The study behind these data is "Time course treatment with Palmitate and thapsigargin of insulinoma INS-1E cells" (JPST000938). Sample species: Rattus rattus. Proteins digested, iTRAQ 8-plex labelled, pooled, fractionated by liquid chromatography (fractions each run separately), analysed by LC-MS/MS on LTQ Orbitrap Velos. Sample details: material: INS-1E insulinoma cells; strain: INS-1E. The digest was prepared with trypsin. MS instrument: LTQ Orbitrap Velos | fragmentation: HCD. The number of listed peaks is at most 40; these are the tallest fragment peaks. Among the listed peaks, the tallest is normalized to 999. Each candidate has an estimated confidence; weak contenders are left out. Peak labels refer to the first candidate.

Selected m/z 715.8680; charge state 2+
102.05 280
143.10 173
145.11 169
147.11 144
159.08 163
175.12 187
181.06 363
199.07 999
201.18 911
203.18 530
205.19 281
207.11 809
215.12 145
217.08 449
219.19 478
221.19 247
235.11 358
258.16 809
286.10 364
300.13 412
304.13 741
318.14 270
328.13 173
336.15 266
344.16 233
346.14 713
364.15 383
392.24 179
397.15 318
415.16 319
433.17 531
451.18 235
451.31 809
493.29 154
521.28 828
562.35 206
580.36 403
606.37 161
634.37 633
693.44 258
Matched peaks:
451.31  y(1)+ +K[iTRAQ8plex]
580.36  y(2)+ +E
693.44  y(3)+ +L
217.08  b(2)+ +[Acetyl]-SS
364.15  b(3)+ +F
451.18  b(4)+ +S
562.35  y(2)-H2O+
199.07  b(2)-H2O+
346.14  b(3)-H2O+
433.17  b(4)-H2O+
102.05  a(1)+
336.15  a(3)+
Best hit: [Acetyl]-SSFSESALEK[iTRAQ8plex]
Match probability: 99%
PTMs: acetylation on the N-terminus and an iTRAQ 8-plex tag on K10
Elemental formula: C55[13C]7H99N14[15N]O23
Monoisotopic mass: 1429.7243 Da
Explained intensity: 34%
Protein: Regulation of nuclear pre-mRNA domain-containing protein (Rprd1b, B5DEK0)
Stretches of unproven order: S1-S2, E5-A7